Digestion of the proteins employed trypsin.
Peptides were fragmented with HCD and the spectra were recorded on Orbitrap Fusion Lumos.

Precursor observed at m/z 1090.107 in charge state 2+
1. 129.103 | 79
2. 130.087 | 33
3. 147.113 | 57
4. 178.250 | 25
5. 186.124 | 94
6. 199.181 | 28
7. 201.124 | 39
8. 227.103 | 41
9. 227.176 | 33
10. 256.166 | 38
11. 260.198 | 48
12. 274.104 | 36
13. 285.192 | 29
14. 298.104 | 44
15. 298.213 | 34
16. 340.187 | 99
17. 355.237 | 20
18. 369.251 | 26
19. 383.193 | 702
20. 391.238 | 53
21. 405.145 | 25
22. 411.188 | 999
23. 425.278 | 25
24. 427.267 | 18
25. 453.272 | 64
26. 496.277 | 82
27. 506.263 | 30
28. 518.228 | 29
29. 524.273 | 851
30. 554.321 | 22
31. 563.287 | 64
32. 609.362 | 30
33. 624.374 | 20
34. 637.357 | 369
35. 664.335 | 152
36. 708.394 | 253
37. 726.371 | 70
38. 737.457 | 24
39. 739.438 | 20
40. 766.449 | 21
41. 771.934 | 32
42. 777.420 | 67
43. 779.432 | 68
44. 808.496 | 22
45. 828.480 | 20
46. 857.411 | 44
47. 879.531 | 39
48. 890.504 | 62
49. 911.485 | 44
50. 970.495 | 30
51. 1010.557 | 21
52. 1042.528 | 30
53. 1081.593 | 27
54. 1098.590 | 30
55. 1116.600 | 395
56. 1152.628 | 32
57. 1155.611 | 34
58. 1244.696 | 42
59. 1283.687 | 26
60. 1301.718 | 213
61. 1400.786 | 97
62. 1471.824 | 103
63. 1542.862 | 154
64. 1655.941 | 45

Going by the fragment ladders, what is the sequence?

With m/z 1090.107 and charge 2+, the precursor has a neutral mass of 2178.199 Da.

y series from the C-terminal end, starting value H2O + H+ (19.018):
y1 147.113: +128.095 = K
y2 260.198: +113.085 = L/I
y3 391.238: +131.040 = M
y4 506.263: +115.025 = D
y5 563.287: +57.024 = G
y6 664.335: +101.048 = T
y7 777.420: +113.085 = L/I
y8 890.504: +113.084 = L/I
y10 1116.600: +226.096 = possibly E + P (order not shown)
y11 1244.696: +128.096 = K
y12 1301.718: +57.022 = G
y13 1400.786: +99.068 = V
y14 1471.824: +71.038 = A
y15 1542.862: +71.038 = A
y16 1655.941: +113.079 = L/I
Final y -> MH+: 523.27 = an unresolved gap

Take a proton (1.007) as the start and read the b series from the N-terminus:
b? 298.104: +297.097 = possibly C(+57.02) + H (order not shown)
b? 411.188: +113.084 = L/I
b? 524.273: +113.085 = L/I
b? 637.357: +113.084 = L/I
b? 708.394: +71.037 = A
b? 779.432: +71.038 = A

Together the steps give {297.097}LLLAAVGK{226.096}LLTGDMLK, with each open stretch written as its mass. Leu and Ile weigh the same, so both are written L.

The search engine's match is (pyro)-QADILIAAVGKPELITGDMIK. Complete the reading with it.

(pyro)-QAD accounts for the 297.097 gap (calc. 297.096).
PE accounts for the 226.096 gap (calc. 226.095).
The peptide's calculated mass is 2178.197 Da.

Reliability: 0.99
Peak labels: y1-H2O at 129.103, y1-NH3 at 130.087, y1 at 147.113, internal GK at 186.124, internal IL-CO at 199.181, internal PE at 227.103, internal IL at 227.176, internal IAA at 256.166, y2 at 260.198, internal TGD at 274.104, internal VGK at 285.192, b3 at 298.104, internal LIA at 298.213, internal PEL at 340.187, internal IAAV at 355.237, internal LIAA at 369.251, a4 at 383.193, y3 at 391.238, internal TGDM at 405.145, b4 at 411.188, internal PELI at 453.272, a5 at 496.277, y4 at 506.263, b5 at 524.273, internal PELIT at 554.321, y5 at 563.287, a6 at 609.362, b6 at 637.357, y6 at 664.335, b7 at 708.394, y15++ at 771.934, y7 at 777.420, b8 at 779.432, y16++ at 828.480, y8 at 890.504, p-NH3++ at 1081.593, y10-H2O at 1098.590, y10 at 1116.600, y11 at 1244.696, y12 at 1301.718, y13 at 1400.786, y14 at 1471.824, y15 at 1542.862, y16 at 1655.941